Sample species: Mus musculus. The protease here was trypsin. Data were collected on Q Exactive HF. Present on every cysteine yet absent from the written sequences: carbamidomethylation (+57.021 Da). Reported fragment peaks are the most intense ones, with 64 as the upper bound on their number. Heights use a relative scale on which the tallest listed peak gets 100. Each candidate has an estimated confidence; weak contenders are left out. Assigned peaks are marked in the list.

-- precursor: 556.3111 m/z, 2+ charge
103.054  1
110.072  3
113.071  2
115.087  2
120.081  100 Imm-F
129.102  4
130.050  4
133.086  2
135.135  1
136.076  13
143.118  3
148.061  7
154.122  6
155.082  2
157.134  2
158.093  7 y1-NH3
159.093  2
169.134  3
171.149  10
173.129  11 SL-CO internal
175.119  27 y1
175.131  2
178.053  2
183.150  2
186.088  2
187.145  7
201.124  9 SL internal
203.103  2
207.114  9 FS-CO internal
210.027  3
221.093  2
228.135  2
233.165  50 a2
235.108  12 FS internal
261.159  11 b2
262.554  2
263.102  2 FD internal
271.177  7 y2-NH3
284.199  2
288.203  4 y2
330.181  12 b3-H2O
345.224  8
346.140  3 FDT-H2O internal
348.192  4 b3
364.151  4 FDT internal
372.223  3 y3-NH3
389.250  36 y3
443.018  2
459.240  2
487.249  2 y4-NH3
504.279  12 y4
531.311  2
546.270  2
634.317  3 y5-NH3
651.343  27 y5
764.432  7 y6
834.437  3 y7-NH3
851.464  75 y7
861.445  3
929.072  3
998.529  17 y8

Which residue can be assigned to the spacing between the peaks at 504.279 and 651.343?
The peaks are 147.064 apart, matching phenylalanine (F) with residue mass 147.068.

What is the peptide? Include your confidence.
IFSLFDTLR, 0.99

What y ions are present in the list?
y1, y2, y3, y4, y5, y6, y7 and y8.

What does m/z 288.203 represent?
It is y2 at m/z 288.203: the last 2 residues (LR), charge 1+.

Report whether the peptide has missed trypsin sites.
Count: 0.